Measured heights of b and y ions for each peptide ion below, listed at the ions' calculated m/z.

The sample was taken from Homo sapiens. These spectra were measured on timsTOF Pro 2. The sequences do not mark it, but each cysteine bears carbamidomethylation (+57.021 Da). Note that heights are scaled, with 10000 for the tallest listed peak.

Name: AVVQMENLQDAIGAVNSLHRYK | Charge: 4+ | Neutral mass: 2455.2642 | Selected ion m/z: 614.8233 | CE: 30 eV
Peak m/z	Intensity	label
508.785	5566	y8++
529.280	4260	b5
572.815	6421	y10++
603.336	3467	y4
629.357	5566	y11++
658.323	5454	b6
664.875	10000	y12++
722.389	4944	y13++
772.366	5171	b7
786.418	7441	y14++
885.450	8521	b8
917.495	1989	y7
1030.023	4717	y18++
1087.601	3806	y9
1144.622	2671	y10

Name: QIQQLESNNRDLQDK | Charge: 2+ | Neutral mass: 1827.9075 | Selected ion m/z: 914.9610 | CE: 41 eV
Peak m/z	Intensity	label
498.267	5283	b4
503.282	7168	y4
618.309	7832	y5
774.410	5474	y6
1055.512	2264	b9
1089.528	10000	y9
1326.640	6040	b11
1331.655	2264	y11
1459.714	9150	y12

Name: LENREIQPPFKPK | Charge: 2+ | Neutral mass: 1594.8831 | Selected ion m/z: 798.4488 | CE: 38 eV
Peak m/z	Intensity	label
372.261	8032	y3
616.382	4700	y5
713.434	6665	y6
755.405	7007	b6
883.463	10000	b7
980.516	5469	b8
1224.637	2051	b10
1352.732	8203	b11

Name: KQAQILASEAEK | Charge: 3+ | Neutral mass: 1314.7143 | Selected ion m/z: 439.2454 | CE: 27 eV
Peak m/z	Intensity	label
347.193	7109	y3
476.235	6777	y4
485.272	10000	b9++
563.267	7271	y5
569.341	6777	b5
634.304	9009	y6
682.425	6113	b6
747.388	6445	y7

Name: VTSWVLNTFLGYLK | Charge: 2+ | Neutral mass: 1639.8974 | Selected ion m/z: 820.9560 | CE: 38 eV
Peak m/z	Intensity	label
260.197	1547	y2
474.235	5415	b4
480.282	1492	y4
573.303	5747	b5
593.366	6738	y5
740.434	4365	y6
800.430	3867	b7
841.482	5029	y7
901.478	2761	b8
955.525	10000	y8
1068.609	2708	y9
1161.630	5195	b10
1167.677	2598	y10
1353.757	1381	y11
1440.789	3647	y12

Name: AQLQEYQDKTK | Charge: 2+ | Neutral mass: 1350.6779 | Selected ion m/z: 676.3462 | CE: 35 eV
Peak m/z	Intensity	label
313.187	7266	b3
376.255	9658	y3
491.282	7949	y4
782.404	7690	y6
911.447	4785	y7
1039.505	7690	y8
1152.589	10000	y9

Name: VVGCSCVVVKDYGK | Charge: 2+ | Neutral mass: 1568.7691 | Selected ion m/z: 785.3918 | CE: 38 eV
Peak m/z	Intensity	label
204.134	1501	y2
256.166	1221	b3
367.198	6055	y3
416.196	2195	b4
482.225	5645	y4
503.228	2443	b5
610.320	10000	y5
663.259	2937	b6
709.388	3564	y6
762.327	8301	b7
808.456	5576	y7
861.396	3235	b8
907.525	3367	y8
960.464	2542	b9
1067.555	2905	y9
1088.559	759	b10
1154.587	4307	y10
1203.586	2739	b11
1314.618	809	y11
1366.649	2063	b12
1371.640	3367	y12
1423.671	215	b13
1470.708	875	y13

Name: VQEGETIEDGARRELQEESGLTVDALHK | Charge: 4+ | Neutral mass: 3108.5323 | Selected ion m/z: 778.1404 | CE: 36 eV
Peak m/z	Intensity	label
228.134	6328	b2
284.172	8481	y2
357.177	5317	b3
392.222	8545	y7++
397.256	6709	y3
414.198	6772	b4
448.764	5508	y8++
468.293	5884	y4
520.790	7471	y10++
543.241	7847	b5
583.320	6709	y5
649.833	9492	y12++
682.388	5063	y6
770.404	10000	y14++
783.436	5825	y7
785.876	2532	b14++
834.926	5508	y15++
886.415	3354	b8
896.520	2405	y8
906.448	3923	b16++
953.541	3101	y9
1035.490	5635	b18++
1055.056	4431	y19++
1107.517	7783	b20++
1164.059	5381	b21++
1169.616	1772	y11
1214.583	4937	b22++
1264.117	2786	b23++
1413.691	5444	b26++

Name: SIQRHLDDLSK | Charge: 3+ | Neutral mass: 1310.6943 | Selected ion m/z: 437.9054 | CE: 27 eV
Peak m/z	Intensity	label
234.145	2285	y2
311.675	4644	b5++
347.229	4856	y3
368.217	4644	b6++
425.730	9395	b7++
462.256	3286	y4
483.244	5215	b8++
485.283	5034	b4
492.267	4751	y8++
539.786	4358	b9++
556.296	10000	y9++
577.283	6035	y5
583.302	4250	b10++
622.342	4963	b5
690.367	4143	y6
735.426	3108	b6
827.426	3286	y7
850.453	1322	b7
965.480	3787	b8
983.527	3000	y8
1078.564	2285	b9

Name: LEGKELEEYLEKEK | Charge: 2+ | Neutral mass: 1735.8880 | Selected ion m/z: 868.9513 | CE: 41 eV
Peak m/z	Intensity	label
428.250	8438	b4
533.293	10000	y4
557.293	6562	b5
938.483	8540	y7
1067.526	5312	y8
1180.610	5728	y9
1309.652	7188	y10

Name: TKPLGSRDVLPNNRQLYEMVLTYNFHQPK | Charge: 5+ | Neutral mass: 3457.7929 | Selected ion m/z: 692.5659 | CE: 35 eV
Peak m/z	Intensity	label
372.224	5488	y3
467.233	7583	y7++
509.283	4707	y4
517.756	9478	y8++
574.298	4443	y9++
656.352	5815	y5
770.394	4707	y6
933.458	7188	y7
1034.505	10000	y8
1041.558	5425	b18++
1067.621	1896	b10
1107.078	6011	b19++
1147.589	5425	y9
1156.613	3792	b20++
1377.698	3594	y11

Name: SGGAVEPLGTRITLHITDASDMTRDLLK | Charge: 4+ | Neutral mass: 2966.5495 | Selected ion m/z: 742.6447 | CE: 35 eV
Peak m/z	Intensity	label
273.119	6968	b4
372.188	6240	b5
373.281	4788	y3
501.230	4363	b6
513.272	3940	b11++
539.782	4243	y9++
644.409	2485	y5
739.880	10000	y13++
808.409	5093	y14++
852.476	2485	b17++
915.475	4182	y16++
991.524	3757	y8
1078.556	5938	y9
1162.581	5757	b23++
1264.620	6304	y11
1352.753	4788	b14
1365.668	4304	y12
1478.752	3940	y13

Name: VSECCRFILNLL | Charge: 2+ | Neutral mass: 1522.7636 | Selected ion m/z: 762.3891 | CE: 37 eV
Peak m/z	Intensity	label
359.229	5762	y3
472.313	4407	y4
476.181	8052	b4
636.212	2966	b5
732.465	7627	y6
792.313	5000	b6
888.567	5933	y7
939.381	5254	b7
1048.597	4153	y8
1052.465	10000	b8
1165.549	5762	b9
1208.628	4661	y9
1279.592	4407	b10
1337.670	3135	y10
1392.676	5337	b11
1424.703	3728	y11